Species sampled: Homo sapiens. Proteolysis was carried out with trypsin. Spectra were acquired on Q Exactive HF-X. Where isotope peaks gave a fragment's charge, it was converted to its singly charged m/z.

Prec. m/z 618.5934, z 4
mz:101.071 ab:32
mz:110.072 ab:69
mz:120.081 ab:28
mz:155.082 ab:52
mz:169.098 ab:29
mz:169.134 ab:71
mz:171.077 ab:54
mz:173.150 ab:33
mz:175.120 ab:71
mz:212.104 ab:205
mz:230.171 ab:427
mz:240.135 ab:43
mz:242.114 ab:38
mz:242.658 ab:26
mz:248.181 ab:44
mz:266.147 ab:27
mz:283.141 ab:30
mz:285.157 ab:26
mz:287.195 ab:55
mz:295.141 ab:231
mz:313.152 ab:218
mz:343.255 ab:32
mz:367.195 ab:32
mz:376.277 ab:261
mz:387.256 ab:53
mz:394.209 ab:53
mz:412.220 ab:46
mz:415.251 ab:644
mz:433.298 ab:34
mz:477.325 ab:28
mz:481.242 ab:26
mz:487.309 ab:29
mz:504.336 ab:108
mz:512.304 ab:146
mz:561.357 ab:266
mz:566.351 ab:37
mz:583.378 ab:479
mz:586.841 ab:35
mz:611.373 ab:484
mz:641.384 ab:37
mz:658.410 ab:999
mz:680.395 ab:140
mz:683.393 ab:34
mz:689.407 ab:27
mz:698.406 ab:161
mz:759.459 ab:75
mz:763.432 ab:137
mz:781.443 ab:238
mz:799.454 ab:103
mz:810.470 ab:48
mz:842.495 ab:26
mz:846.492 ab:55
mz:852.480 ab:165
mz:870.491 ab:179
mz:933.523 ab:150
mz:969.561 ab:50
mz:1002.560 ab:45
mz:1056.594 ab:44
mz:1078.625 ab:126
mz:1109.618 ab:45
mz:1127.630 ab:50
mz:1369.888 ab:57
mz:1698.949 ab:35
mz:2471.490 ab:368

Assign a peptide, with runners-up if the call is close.
[+229.1629]-GQPVSTAVSAPNTVSSTPGQK[+229.1629] (0.99)

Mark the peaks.
m/z 658.410: y(4)
m/z 415.251: b(2)
m/z 611.373: b(4)
m/z 583.378: a(4)
m/z 230.171: intact tag
m/z 561.357: y(3)
m/z 376.277: y(1)
m/z 781.443: b(6)-18
m/z 295.141: internal-PNT-18
m/z 313.152: internal-PNT
m/z 212.104: internal-PN
m/z 870.491: b(7)
m/z 852.480: b(7)-18
m/z 698.406: b(5)
m/z 933.523: y(7)
m/z 512.304: b(3)
m/z 680.395: b(5)-18
m/z 504.336: y(2)
m/z 799.454: b(6)
m/z 759.459: y(5)
m/z 287.195: b(1)
m/z 846.492: y(6)
m/z 387.256: a(2)
m/z 155.082: internal-PG
m/z 1127.630: b(10)
m/z 969.561: b(8)
m/z 412.220: internal-QPVS
m/z 1109.618: b(10)-18
m/z 1056.594: b(9)
m/z 641.384: y(4)-17
m/z 101.071: Q immonium
m/z 283.141: internal-APN
m/z 169.098: internal-AP
m/z 487.309: y(2)-17
m/z 842.495: a(7)